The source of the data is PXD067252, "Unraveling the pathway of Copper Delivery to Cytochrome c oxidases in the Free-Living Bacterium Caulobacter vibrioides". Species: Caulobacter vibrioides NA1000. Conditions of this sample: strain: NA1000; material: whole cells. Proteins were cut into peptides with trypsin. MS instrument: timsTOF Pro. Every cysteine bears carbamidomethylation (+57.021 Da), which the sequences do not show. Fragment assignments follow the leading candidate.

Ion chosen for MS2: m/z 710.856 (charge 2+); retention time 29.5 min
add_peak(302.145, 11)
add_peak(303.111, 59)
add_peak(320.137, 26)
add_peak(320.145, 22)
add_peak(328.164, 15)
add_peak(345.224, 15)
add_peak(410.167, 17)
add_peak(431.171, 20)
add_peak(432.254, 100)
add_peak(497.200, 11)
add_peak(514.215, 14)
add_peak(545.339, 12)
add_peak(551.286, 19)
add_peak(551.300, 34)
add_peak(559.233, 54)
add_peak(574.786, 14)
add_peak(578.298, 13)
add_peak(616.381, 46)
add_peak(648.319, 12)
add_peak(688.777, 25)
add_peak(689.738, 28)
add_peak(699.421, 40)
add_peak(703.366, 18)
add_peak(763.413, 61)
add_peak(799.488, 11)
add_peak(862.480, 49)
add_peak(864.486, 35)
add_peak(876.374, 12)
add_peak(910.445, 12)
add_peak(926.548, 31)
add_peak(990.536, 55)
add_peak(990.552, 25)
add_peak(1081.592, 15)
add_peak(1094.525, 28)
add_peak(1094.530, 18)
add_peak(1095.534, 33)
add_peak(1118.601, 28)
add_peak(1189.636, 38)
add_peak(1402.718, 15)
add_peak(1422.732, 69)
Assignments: y3 +IGR = 345.224, y4 +S = 432.254, y5 +L = 545.339, y6 +A = 616.381, y7 +M[Oxidation] = 763.413, y8 +V = 862.480, y9 +Q = 990.536, y10 +Q = 1118.601, y11 +A = 1189.636, b3 +ACA = 303.111, b4 +Q = 431.171, b5 +Q = 559.233, b8 +VM[Oxidation]A = 876.374, y9-CH4SO = 926.548, y10-NH3++ = 551.286, int. AQQ = 328.164
What it could be:
1) ACAQQVM[Oxidation]ALSIGR (confidence 99%)
Mods: oxidation on M7
Calculated mass: 1419.6963 Da
Explained intensity: 53%
Protein match: Putative aldolase class 2 protein CC_1201 (CC_1201, Q9A8Z4)
Position in protein: 199-211
Precursor neutral mass: 1419.697 Da
Order taken from the database: A1-C2, I11-R13